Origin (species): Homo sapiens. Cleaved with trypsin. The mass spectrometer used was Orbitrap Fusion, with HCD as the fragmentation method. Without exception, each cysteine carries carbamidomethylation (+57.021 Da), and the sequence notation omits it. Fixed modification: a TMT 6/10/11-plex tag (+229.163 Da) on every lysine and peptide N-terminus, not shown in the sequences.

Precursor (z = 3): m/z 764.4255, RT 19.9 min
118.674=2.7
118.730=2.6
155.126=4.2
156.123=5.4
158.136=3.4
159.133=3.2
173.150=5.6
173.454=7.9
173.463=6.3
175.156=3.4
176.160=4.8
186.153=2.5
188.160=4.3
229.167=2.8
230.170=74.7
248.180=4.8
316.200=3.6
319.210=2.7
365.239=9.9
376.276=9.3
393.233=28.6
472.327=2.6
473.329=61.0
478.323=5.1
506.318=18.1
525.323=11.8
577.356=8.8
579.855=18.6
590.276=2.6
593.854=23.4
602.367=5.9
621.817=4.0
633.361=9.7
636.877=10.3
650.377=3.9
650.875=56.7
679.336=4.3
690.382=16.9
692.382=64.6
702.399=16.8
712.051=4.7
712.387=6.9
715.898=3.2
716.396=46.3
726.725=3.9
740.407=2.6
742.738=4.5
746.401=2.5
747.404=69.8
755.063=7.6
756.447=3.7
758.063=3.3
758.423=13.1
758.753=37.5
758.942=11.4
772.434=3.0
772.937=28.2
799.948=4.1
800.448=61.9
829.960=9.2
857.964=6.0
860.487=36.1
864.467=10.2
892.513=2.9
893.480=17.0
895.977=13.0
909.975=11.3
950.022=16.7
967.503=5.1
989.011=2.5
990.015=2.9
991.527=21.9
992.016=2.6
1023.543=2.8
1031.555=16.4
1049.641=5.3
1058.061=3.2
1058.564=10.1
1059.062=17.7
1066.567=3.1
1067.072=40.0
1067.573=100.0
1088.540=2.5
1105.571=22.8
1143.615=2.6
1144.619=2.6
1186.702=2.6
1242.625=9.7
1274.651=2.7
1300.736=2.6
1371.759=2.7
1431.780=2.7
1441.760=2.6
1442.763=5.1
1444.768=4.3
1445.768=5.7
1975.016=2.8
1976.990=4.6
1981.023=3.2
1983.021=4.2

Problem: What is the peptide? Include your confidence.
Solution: YIADKHNMLGGCPK
Certainty: 99%
Also possible: nothing close

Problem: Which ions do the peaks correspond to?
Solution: 230.170 tag ion, 365.239 a1, 376.276 y1, 393.233 b1, 473.329 y2, 478.323 a2, 506.318 b2, 525.323 b5++, 577.356 b3, 593.854 b6++, 621.817 y9++, 633.361 y3, 650.875 b7++, 690.382 y4, 692.382 b4, 716.396 b8++, 740.407 int. KHNM, 747.404 y5, 758.423 precursor-H2O+++, 758.753 precursor-NH3+++, 772.937 b9++, 800.448 y10++, 829.960 b11++, 857.964 y11++, 860.487 y6, 893.480 y12++, 909.975 b12++, 950.022 y13++, 991.527 y7, 1049.641 b5, 1088.540 y8-NH3, 1105.571 y8, 1186.702 b6, 1242.625 y9, 1300.736 b7, 1431.780 b8

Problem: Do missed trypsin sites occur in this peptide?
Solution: missed=1; after K5.